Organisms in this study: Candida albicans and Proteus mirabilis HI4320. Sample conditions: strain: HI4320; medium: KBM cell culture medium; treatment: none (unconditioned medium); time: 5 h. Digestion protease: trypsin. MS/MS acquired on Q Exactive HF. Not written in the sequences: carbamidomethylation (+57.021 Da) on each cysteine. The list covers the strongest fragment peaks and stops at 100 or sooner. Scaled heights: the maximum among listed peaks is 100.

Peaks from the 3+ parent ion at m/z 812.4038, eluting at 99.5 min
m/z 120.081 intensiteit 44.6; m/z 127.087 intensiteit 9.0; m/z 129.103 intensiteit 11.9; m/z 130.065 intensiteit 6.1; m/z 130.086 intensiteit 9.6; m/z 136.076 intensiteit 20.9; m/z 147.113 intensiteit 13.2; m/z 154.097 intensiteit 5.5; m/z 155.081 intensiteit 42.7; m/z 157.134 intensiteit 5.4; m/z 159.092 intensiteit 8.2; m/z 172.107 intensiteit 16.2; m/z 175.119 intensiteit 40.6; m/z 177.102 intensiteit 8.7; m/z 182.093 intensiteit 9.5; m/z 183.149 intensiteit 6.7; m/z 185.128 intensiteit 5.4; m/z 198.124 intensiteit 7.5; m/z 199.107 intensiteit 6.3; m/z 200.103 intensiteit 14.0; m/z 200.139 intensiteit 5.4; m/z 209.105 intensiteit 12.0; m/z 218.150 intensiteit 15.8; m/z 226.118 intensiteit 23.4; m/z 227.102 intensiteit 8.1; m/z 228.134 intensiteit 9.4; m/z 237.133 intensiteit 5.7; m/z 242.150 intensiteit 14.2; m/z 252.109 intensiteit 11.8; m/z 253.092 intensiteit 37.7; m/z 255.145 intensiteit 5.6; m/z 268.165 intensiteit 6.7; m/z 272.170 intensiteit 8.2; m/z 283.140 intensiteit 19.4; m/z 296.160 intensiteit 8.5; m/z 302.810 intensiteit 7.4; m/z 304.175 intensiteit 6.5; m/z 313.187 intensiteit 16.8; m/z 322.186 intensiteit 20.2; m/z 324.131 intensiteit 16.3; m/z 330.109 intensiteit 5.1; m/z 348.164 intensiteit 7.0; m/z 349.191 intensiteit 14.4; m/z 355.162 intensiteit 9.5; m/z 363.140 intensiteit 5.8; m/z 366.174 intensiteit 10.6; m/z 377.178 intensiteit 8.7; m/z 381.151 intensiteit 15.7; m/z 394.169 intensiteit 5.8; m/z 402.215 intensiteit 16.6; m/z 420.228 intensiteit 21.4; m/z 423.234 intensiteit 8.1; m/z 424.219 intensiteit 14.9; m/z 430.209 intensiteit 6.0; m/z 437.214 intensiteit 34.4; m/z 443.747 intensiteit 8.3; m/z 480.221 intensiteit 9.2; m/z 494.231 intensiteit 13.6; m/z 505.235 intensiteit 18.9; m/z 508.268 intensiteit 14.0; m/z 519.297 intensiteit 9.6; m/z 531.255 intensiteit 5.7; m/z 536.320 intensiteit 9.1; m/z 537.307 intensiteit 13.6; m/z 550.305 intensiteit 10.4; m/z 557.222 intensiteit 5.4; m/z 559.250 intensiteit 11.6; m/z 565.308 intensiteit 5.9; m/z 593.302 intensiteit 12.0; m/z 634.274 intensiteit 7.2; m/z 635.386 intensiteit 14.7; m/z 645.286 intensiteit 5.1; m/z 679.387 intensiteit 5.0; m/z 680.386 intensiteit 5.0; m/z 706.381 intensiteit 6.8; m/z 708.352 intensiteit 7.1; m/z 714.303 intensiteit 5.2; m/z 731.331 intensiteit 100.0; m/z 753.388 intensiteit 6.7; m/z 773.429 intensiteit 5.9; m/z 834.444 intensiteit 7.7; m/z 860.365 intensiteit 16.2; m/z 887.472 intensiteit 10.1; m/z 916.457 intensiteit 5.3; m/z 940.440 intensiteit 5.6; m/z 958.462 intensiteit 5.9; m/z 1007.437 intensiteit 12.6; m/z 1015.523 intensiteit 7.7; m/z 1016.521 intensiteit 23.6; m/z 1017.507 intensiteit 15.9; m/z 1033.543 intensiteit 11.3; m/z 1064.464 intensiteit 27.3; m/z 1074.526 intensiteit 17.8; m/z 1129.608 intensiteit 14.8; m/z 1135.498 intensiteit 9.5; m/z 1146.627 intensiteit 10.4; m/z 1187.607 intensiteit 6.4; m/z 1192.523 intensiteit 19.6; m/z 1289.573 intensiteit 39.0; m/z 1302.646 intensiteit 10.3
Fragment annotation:
- y1+, 175.12
- y3+, 377.18
- y4+, 505.24
- y5+, 634.27
- y6+, 731.33
- y6++, 366.17
- y7+, 860.37
- y8+, 1007.44
- y9+, 1064.46
- y10+, 1135.50
- y11+, 1192.52
- y12+, 1289.57
- y12++, 645.29
- b2+, 200.10
- b3+, 313.19
- b9+, 1033.54
- b10+, 1146.63
- y6-NH3+, 714.30
- y10-H2O++, 559.25
- b2-H2O+, 182.09
- b3-NH3+, 296.16
- b4-H2O+, 423.23
- b4-NH3+, 424.22
- b5-H2O+, 536.32
- b5-NH3+, 537.31
- b6-H2O+, 635.39
- b7-NH3+, 773.43
- b8-NH3+, 887.47
- b8-H2O++, 443.75
- b9-H2O+, 1015.52
- b9-NH3+, 1016.52
- b9-H2O++, 508.27
- b10-NH3+, 1129.61
- b10-NH3++, 565.31
- a2+, 172.11
- internal PG-CO, 127.09
- internal PG, 155.08
- internal AL-CO, 157.13
- internal AL, 185.13
- internal EP-CO, 199.11
- internal PGA, 226.12
- internal EP, 227.10
- internal VH, 237.13
- internal LQ, 242.15
- internal HN, 252.11
- internal LPG, 268.17
- internal PGAG, 283.14
- internal PEQ, 355.16
- internal HNE-H2O, 363.14
- internal HNE, 381.15
- internal PGAGF, 430.21
- internal VHNE, 480.22
- internal PEQSD, 557.22
- immonium F, 120.08
Proposed peptide: QALQLVHNELPGAGFEPEQSDR (confidence 0.99)
Mass error: +0.8 ppm | Intensity explained: 62% | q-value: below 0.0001 | Taxon: Proteus mirabilis | Observed mass: 2434.190 Da | Residues whose order the peaks leave open: Q1-A2, Q4-E9, S20-D21